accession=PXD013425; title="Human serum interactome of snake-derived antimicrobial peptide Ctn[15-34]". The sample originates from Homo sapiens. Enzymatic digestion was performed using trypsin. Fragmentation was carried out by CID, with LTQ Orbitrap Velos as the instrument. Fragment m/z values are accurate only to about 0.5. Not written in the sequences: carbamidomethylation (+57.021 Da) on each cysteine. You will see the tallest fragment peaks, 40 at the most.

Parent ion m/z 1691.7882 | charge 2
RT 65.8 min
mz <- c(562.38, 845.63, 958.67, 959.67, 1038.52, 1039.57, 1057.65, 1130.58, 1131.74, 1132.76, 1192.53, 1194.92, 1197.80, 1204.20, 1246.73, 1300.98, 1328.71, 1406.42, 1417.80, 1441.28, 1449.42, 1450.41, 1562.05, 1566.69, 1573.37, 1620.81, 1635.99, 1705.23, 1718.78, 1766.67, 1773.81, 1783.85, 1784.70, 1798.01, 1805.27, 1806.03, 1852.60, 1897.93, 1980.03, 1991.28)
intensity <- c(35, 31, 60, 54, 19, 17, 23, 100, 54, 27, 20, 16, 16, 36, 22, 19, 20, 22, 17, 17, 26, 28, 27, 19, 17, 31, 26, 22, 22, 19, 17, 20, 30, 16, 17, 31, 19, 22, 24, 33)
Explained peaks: y5 at 562.38, y8 at 845.63, y9 at 958.67, y11 at 1130.58, y17 at 1897.93, y24++ at 1300.98, y27++ at 1449.42, b19 at 1991.28, b10-H2O at 1038.52, b12-H2O at 1192.53, y11 M+1 at 1131.74
Sequence: MGPTVSPICLPGTSSDYNLM[Oxidation]DGDLGLISGWGR
Match confidence: fair, 65%
Also possible: M[Oxidation]GPTVSPICLPGTSSDYNLMDGDLGLISGWGR - speculative, 25%
Species: Homo sapiens